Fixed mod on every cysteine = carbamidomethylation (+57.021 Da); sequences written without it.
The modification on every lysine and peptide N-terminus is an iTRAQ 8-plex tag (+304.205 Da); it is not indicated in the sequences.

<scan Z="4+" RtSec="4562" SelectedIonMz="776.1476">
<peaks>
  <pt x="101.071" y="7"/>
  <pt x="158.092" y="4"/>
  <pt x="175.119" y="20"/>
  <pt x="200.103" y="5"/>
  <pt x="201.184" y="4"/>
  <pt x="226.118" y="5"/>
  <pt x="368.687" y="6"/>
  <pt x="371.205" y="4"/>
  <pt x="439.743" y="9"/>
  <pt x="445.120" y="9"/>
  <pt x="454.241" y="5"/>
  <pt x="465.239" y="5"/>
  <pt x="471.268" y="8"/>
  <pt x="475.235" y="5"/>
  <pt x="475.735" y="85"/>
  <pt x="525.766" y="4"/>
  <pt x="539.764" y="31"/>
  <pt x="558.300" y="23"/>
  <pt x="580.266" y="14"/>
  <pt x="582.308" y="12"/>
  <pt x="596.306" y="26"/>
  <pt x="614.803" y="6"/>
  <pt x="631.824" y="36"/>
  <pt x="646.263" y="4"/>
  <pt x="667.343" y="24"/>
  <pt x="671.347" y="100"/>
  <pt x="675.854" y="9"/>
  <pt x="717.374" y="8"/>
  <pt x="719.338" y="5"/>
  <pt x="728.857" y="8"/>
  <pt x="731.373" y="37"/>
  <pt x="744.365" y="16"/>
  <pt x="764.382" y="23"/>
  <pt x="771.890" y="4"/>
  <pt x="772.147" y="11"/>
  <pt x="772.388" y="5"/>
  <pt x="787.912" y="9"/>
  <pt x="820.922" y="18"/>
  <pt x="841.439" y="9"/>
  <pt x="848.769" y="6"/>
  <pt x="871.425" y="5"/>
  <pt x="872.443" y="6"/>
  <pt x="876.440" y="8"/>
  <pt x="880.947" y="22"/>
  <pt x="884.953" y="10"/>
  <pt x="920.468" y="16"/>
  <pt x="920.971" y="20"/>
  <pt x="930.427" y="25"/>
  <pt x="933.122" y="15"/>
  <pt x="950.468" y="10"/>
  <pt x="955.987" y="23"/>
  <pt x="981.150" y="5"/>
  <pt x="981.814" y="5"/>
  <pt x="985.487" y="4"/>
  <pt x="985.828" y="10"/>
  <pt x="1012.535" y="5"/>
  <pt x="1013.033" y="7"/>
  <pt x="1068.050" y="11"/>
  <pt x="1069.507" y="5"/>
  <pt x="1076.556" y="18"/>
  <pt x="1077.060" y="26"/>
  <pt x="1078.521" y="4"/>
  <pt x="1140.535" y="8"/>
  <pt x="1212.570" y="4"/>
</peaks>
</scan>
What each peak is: y1 +R (175.119), y4 +PQA (471.268), y5 +S (558.300), y7 +GE (744.365), y9 +GE (930.427), y12^2 +AAR (614.803), y13^2 +L (671.347), y14^2 +D (728.857), y15^2 +A (764.382), y16^2 +L (820.922), y17^2 +Q (884.953), y18^2 +A (920.468), y19^2 +A (955.987), y20^2 +L (1012.535), y21^2 +Q (1076.556), y24^3 +RVD (841.439), b1 +C (465.239), b2 +D (580.266), b3^2 +R (368.687), b5 +VD (950.468), b5^2 (475.735), b6 +Q (1078.521), b6^2 (539.764), b7^2 +L (596.306), b8^2 +A (631.824), b9^2 +A (667.343), b10^2 +Q (731.373), b11^2 +L (787.912), b13^2 +AD (880.947), b21^3 (848.769), y1-NH3 (158.092), y4-NH3 (454.241), y10-NH3 (1069.507), y11-NH3 (1140.535), y17-NH3^2 (876.440), y21-NH3^2 (1068.050), b3-NH3 (719.338), b13-NH3^2 (872.443), prec-NH3^4 (771.890), internal-AQ (200.103), internal-PQ (226.118), internal-DRV (371.205), imm(Q) (101.071), prec-NH3^4 M+1 (772.147), prec-NH3^4 M+2 (772.388), y18^2 M+1 (920.971), y20^2 M+1 (1013.033), y21^2 M+1 (1077.060)
Leading candidate: CDRVDQLAAQLADLAARGEGESPQAR (prob. 0.99)
Mods: only the fixed ones
Theoretical neutral mass: 3100.5627 Da
Matched intensity: 88%
Bonds covered: 18 of 25
Neutral mass: 3100.561 Da

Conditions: organism=Rattus rattus. Recorded for this sample: material: INS-1E insulinoma cells; strain: INS-1E. Enzyme used for proteolysis: trypsin. Acquisition details: instrument LTQ Orbitrap Velos, fragmentation HCD.